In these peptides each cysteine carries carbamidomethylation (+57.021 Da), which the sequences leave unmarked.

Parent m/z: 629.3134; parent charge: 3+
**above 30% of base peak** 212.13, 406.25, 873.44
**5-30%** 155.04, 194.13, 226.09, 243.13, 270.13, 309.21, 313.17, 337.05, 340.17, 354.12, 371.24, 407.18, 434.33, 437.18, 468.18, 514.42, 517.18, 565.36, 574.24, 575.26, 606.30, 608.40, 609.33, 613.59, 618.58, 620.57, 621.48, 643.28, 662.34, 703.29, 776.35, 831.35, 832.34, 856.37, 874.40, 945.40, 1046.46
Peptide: LGTNQENQQPNQQPPGK[+8.0142]
Conf.: 0.99
Not ruled out: -
Elemental formula: C71[13C]6H124N24[15N]2O29 | Calculated mass: 1884.9170 Da | Precursor error: +0.8 ppm | Cleavages seen: 9 of 16 | Protein: Kinesin-like protein KIF20A (KIF20A, O95235) | Location: 830-846 | Protein's organism: Homo sapiens
Identified fragments:
y1	155.04
y2	212.13
y3	309.21
y4	406.25
y6	662.34
y7	776.35
y8	873.44
y8^2	437.18
y10^2	565.36
b6	643.28
y2-H2O	194.13
b8-H2O^2	434.33
y4 isotope	407.18
y8 isotope	874.40

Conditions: Sample organism: Homo sapiens. Acquisition was done on Orbitrap Fusion. MS2 resolution: low (0.5 m/z tolerance).